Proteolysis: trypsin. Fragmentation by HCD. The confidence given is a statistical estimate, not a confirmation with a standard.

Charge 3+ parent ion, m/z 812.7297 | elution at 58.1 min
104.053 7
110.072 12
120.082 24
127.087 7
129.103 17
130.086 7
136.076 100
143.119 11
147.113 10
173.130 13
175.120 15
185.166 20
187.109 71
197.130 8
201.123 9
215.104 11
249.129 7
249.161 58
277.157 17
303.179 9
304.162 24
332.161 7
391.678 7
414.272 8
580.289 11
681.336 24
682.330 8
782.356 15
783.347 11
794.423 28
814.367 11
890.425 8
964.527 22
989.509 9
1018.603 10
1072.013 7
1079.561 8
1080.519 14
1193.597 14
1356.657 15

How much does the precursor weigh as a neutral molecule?
It is 2435.167 Da, since (m/z − 1.00728) × 3 gives that value.

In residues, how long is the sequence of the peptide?
A total of 20 residues.

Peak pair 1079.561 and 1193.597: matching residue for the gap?
Difference 114.036, in line with asparagine (N) (residue mass 114.043).

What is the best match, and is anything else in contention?
#1 YISLNDMDKYNN[+0.9840]GILTNYQR (prob. 0.98)

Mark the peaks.
ion	m/z
y1	175.12
y2	303.18
y4	580.29
y5	681.34
y6	794.42
y8	964.53
y9	1079.56
y10	1193.60
y11	1356.66
b2	277.16
b9	1080.52
y5-H2O++	332.16
y18-NH3++	1072.01
a2	249.16
IS-CO internal	173.13
IS internal	201.12
immonium M	104.05
immonium Y	136.08

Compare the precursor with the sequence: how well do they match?
We calculate m/z 812.7215, so the error is +10.1 ppm.

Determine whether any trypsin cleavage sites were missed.
1; cleavage was missed after K9.